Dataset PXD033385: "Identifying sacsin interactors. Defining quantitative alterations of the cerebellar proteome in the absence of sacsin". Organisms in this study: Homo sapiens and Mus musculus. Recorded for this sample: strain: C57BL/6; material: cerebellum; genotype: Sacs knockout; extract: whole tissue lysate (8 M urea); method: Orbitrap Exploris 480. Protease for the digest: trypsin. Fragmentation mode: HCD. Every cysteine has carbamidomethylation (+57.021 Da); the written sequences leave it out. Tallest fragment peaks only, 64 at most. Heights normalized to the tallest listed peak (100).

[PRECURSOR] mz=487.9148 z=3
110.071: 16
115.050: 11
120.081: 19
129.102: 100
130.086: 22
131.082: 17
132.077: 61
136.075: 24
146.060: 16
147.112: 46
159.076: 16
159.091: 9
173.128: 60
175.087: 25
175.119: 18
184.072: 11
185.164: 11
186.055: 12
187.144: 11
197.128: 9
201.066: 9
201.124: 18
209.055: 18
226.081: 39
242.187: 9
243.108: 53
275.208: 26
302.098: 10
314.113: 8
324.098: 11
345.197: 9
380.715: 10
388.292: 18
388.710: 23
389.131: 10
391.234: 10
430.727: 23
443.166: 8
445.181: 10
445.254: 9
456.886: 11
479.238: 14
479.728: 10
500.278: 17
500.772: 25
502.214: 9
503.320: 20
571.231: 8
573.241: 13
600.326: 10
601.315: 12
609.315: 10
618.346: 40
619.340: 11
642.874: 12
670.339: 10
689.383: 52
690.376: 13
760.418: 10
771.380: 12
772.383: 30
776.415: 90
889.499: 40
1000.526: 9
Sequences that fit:
#1 NQW[Oxidation]QLSADDLKK (confidence 0.90)
Mods: oxidation on W3
Formula: C63H100N18O22
Theoretical neutral mass: 1460.7260 Da
Precursor mass error: -2.3 ppm
Intensity explained: 61%
Bond coverage: 10 of 11
Observed mass: 1460.723 Da
Order taken from the database: N1-Q2
Explained peaks: 129.102 (y1-H2O), 130.086 (y1-NH3), 131.082 (int SA-CO), 147.112 (y1), 159.076 (int SA), 159.091 (immonium W), 173.128 (int LS-CO), 201.124 (int LS), 226.081 (b2-NH3), 242.187 (int LK), 243.108 (b2), 275.208 (y2), 302.098 (int ADD), 345.197 (y6++), 388.292 (y3), 388.710 (y7++), 389.131 (int SADD), 445.181 (b3), 445.254 (y8++), 500.278 (y9-H2O++), 500.772 (y9-NH3++), 503.320 (y4), 573.241 (b4), 601.315 (y5-NH3), 618.346 (y5), 689.383 (y6), 776.415 (y7), 889.499 (y8), 1000.526 (y9-NH3)